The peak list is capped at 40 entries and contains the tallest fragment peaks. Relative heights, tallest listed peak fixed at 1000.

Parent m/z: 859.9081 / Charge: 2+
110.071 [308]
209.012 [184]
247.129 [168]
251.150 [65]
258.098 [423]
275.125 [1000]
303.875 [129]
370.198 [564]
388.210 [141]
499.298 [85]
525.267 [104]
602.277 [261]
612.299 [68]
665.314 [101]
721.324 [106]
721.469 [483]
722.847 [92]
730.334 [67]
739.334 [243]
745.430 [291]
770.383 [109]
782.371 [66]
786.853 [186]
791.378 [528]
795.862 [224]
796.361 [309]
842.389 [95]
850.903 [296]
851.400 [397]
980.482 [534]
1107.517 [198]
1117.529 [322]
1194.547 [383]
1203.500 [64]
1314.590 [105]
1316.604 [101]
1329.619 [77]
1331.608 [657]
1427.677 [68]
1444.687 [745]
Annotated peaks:
275.125,b2
1444.687,y12
1331.608,y11
370.198,b3-H2O
980.482,b8
791.378,y13(2+)
851.400,precursor-NH3(2+)
1194.547,y10
1117.529,b9
110.071,imm H
850.903,precursor-H2O(2+)
602.277,y5
739.334,y6
1107.517,y9
786.853,b13(2+)
247.129,a2
388.210,b3
721.324,y6-H2O
1314.590,y11-NH3
525.267,b4
665.314,b11(2+)
722.847,y12(2+)
1329.619,b11
612.299,b5
1427.677,y12-NH3
782.371,y13-H2O(2+)
251.150,int HL
Peptide call: HHLHSPRDHPDENK
Confidence: 0.99
Alternative assignments: none found
Elemental formula: C72H107N27O23 | Monoisotopic mass: 1717.8033 Da | Precursor mass error: -1.0 ppm | Intensity explained: 75%

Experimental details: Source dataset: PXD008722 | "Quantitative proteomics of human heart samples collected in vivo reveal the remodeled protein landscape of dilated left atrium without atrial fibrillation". Sample species: Homo sapiens. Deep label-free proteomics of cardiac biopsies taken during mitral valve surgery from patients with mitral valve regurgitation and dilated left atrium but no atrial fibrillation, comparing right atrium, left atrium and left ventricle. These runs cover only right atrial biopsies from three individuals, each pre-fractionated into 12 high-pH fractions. Conditions of this sample: material: right atrium biopsy; clinical group: mitral valve regurgitation; fraction: 10. Peptides were generated by digestion with trypsin. Tandem mass spectra were obtained on Q Exactive by means of HCD fragmentation.